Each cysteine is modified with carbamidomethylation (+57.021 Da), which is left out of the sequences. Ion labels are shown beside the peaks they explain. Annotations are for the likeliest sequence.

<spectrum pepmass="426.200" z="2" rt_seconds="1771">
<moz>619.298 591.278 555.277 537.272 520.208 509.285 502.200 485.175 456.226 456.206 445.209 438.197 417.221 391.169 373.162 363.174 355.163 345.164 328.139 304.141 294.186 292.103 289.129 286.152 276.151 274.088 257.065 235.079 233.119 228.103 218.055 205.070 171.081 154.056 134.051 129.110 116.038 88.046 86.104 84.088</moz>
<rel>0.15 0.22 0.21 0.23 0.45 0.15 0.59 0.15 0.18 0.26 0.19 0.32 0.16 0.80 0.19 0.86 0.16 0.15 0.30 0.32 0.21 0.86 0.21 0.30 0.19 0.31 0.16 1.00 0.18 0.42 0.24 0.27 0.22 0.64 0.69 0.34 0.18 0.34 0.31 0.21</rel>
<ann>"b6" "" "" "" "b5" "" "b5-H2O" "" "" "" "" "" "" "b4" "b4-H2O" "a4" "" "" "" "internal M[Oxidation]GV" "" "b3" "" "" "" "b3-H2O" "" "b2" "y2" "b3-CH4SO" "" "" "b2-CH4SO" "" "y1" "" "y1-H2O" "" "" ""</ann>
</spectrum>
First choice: SM[Oxidation]GVEVVD
Estimated probability: 0.99
PTMs: oxidation on M2
Molecular formula: C34H58N8O15S
Theoretical neutral mass: 850.3742 Da
Intensity explained: 54%
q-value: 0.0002
From protein: Large ribosomal subunit protein uL11 (rplK, P66052)
Protein positions: 134-141
Stretches of unproven order: S1-M2

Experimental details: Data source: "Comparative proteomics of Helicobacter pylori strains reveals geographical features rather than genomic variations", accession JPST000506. The sample: organism: Helicobacter pylori. The proteins were cleaved with trypsin.